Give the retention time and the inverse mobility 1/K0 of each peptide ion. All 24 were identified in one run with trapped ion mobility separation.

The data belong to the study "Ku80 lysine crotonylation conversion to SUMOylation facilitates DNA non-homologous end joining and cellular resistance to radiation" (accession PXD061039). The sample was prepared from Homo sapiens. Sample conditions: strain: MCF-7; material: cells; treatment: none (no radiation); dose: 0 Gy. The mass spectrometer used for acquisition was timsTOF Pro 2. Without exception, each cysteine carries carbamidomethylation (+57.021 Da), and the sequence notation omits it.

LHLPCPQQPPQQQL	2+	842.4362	36.9	1.075
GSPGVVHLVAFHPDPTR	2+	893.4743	31.3	1.169
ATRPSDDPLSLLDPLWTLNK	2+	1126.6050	82.3	1.273
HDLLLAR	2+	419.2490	12.4	0.829
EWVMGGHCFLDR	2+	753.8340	39.1	1.060
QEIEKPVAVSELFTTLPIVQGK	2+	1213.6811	75.9	1.304
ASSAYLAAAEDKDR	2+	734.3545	10.0	1.050
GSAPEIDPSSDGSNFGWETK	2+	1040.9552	43.2	1.189
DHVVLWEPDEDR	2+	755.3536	32.6	1.035
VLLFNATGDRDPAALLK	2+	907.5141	56.9	1.178
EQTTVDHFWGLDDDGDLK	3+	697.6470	50.4	0.912
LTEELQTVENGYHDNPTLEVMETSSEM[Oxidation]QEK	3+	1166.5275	52.3	1.117
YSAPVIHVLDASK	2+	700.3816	33.4	1.006
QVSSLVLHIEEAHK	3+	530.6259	25.3	0.810
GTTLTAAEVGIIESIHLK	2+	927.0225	68.8	1.261
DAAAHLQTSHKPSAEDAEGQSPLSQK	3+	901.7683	11.7	0.997
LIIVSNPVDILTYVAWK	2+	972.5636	88.4	1.186
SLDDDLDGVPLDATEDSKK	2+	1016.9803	40.3	1.188
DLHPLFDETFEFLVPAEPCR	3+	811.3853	83.5	0.942
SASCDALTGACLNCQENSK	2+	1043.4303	20.0	1.174
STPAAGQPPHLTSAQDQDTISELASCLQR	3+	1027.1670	54.5	1.054
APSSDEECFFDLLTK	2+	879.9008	71.1	1.100
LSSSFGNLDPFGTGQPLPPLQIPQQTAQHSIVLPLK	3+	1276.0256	81.4	1.200
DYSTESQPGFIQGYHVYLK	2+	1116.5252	49.8	1.267